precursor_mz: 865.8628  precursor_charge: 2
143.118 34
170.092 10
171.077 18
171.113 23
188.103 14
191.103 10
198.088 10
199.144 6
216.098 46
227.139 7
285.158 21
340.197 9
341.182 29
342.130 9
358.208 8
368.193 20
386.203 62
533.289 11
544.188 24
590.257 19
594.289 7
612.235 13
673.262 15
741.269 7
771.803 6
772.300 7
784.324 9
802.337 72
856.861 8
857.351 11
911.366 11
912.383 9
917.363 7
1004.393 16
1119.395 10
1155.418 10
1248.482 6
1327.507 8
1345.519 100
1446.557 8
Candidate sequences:
#1 GLNTPEDSDPDHFDTA [0.99]
Calculated monoisotopic mass: 1729.7067 Da
Intensity explained: 80%
Backbone bonds with an ion: 8 of 15
From protein: A disintegrin and metalloproteinase with thrombospondin motifs 4 (ADAMTS4, O75173)
Location: 298-313
Taxon: Homo sapiens
Neutral mass: 1729.711 Da
Order not fixed by the main ion series: G1-L2, P5-D7, P10-D11, H12-D14, T15-A16
Peak identities:
a2 143.118
b2 171.113
NT-CO internal 188.103
y2 191.103
NT-H2O internal 198.088
NT internal 216.098
b3 285.158
PED internal 342.130
a4 358.208
b4-H2O 368.193
b4 386.203
PEDSD internal 544.188
y5 590.257
b6-H2O 594.289
y12(2+) 673.262
y14-H2O(2+) 771.803
y14-NH3(2+) 772.300
y7-H2O 784.324
y7 802.337
prec-H2O(2+) 856.861
prec-NH3(2+) 857.351
b9-H2O 911.366
y8 917.363
y9 1004.393
y12-H2O 1327.507
y12 1345.519
y13 1446.557

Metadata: Organism: Homo sapiens. Peptides were fragmented with HCD.